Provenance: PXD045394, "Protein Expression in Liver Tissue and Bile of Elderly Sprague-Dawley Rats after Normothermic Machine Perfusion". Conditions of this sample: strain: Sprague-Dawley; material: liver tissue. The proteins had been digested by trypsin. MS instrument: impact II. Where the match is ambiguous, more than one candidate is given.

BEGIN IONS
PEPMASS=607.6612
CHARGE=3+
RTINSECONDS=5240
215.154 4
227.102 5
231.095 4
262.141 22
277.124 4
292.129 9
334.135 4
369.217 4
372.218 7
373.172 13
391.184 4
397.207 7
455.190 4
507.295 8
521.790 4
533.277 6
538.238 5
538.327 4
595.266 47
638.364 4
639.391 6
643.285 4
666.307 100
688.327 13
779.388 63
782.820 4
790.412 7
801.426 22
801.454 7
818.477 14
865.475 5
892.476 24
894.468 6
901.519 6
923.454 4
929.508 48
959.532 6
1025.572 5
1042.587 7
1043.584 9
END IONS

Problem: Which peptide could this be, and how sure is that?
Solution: LKPEGLYQLLAGFEDK
Chance of being right: 99%

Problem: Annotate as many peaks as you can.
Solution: 227.102 internal PE, 262.141 y2, 292.129 internal YQ, 373.172 y3-18, 391.184 y3, 397.207 internal PEGL, 507.295 b5-18, 521.790 b9^2+, 595.266 y5, 666.307 y6, 688.327 internal PEGLYQ, 779.388 y7, 790.412 y14^2+, 801.454 b7, 892.476 y8, 901.519 a8, 929.508 b8, 1025.572 b9-17, 1042.587 b9, 1043.584 b9 13C

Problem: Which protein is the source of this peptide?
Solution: Inosine triphosphate pyrophosphatase (Itpa, D3ZW55), residues 95 to 110.